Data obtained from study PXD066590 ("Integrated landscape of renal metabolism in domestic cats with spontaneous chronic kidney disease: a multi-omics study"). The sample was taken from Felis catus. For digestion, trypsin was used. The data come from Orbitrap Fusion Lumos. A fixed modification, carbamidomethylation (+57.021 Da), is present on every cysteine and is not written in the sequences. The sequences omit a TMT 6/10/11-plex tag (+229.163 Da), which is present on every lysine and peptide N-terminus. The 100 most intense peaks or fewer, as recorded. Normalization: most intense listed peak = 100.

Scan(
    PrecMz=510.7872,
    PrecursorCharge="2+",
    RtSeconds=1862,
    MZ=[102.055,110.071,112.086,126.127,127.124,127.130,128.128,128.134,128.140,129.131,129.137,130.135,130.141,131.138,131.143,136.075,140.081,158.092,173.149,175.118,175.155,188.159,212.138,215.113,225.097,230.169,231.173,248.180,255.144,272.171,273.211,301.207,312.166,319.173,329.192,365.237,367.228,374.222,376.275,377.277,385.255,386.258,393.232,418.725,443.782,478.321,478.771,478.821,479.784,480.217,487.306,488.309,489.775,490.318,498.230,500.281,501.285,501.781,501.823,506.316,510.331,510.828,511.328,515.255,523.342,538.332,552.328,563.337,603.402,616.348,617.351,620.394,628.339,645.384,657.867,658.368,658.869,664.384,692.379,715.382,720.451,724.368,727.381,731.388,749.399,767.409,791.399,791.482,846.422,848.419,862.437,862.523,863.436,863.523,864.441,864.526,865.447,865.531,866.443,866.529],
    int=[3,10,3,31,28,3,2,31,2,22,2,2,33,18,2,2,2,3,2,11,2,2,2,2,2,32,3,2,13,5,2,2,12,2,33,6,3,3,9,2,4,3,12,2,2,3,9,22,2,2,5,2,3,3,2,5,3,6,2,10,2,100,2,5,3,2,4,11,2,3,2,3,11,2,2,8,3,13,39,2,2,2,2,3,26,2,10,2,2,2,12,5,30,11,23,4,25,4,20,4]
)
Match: YLGEGPR - very strong
Calculated mass: 1019.5603 Da
Share of listed intensity explained: 52%
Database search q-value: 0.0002
Taxon: Felis catus
Ion assignments: y1 (175.118); y2 (272.171); y3 (329.192); y5 (515.255); y6 (628.339); b1 (393.232); b2 (506.316); b3 (563.337); b4 (692.379); b5 (749.399); y1-NH3 (158.092); y2-NH3 (255.144); y3-NH3 (312.166); y5-NH3 (498.230); b5-H2O (731.388); a1 (365.237); a2 (478.321); a4 (664.384); prec-H2O++ (501.781); E immonium (102.055); R-NH3 immonium (112.086); Y immonium (136.075); intact tag (230.169); reporter (126.127); reporter (127.124); reporter (127.130); reporter (128.128); reporter (128.134); reporter (128.140); reporter (129.131); reporter (129.137); reporter (130.135); reporter (130.141); reporter (131.138); reporter (131.143); intact tag 13C (231.173)